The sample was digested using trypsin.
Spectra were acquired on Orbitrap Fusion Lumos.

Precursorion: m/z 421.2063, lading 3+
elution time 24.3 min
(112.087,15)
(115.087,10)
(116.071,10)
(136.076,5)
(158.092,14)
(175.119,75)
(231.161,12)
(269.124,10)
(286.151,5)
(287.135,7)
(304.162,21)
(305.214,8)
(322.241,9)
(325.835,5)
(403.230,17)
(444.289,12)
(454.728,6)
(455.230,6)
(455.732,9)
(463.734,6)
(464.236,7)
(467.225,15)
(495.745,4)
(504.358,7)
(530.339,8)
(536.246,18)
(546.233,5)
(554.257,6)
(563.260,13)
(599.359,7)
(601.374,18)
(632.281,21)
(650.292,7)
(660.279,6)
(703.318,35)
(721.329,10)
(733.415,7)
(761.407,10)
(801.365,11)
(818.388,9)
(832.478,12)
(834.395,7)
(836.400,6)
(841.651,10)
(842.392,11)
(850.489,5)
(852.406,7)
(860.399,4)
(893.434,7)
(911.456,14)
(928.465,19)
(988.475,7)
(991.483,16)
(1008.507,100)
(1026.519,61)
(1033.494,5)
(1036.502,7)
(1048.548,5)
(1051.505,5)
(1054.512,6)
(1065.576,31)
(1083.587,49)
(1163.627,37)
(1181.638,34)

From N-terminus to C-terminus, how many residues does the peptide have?
Number of residues: 7.

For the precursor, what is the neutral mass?
1260.597 Da, where the mass equals 3 times (m/z − 1.00728).

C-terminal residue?
R (arginine).

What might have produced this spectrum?
  (tmtpro)-RAS(ph)C(cam)VER	0.99

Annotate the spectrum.
ion	m/z
imm. R-NH3	112.087
y1-NH3	158.092
y1	175.119
b1²⁺	231.161
y2-H2O	286.151
y2-NH3	287.135
y2	304.162
intact tag	305.214
y3	403.230
a2	504.358
y4-NH3	546.233
y4	563.260
b3-H3PO4	601.374
y5-H3PO4	632.281
y6-H3PO4	703.318
b4-H3PO4	761.407

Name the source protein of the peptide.
Cordon-bleu protein-like 1 (Cobll1, Q3UMF0), residues 357 to 363.